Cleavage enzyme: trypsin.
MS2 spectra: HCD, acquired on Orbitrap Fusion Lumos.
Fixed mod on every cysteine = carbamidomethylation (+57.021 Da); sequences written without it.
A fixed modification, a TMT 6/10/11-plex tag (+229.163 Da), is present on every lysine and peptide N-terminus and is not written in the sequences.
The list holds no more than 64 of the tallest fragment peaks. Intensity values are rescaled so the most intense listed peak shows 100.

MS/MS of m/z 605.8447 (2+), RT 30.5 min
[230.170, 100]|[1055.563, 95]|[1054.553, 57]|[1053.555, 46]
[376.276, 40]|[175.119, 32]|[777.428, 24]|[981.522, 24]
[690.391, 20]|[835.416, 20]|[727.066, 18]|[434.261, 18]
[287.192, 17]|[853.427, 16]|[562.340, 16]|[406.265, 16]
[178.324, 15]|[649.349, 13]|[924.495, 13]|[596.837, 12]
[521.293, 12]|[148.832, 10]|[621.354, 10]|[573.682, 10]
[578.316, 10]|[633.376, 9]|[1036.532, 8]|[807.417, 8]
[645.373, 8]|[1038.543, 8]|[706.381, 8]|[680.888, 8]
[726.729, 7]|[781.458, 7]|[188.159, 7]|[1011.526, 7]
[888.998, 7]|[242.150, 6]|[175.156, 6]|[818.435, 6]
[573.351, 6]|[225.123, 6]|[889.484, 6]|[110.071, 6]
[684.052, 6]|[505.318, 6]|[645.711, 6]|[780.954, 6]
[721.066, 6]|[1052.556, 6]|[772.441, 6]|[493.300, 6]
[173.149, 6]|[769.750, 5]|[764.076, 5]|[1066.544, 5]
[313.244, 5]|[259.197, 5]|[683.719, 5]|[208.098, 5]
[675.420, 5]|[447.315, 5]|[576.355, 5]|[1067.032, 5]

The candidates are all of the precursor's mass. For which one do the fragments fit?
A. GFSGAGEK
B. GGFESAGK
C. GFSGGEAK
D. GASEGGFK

(A)
For the b and y ions, the match counts are 14 for A, 4 for B, 12 for C and 4 for D.

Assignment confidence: 0.99
Interpreted peaks:
tag ion: 230.17
a1: 259.20
b1: 287.19
y1: 376.28
a2: 406.27
b2: 434.26
a3: 493.30
y2: 505.32
b3: 521.29
y3: 562.34
b4: 578.32
prec-H2O^2: 596.84
a5: 621.35
y4: 633.38
b5: 649.35
y5: 690.39
b6: 706.38
y6: 777.43
a7: 807.42
b7: 835.42
y7: 924.50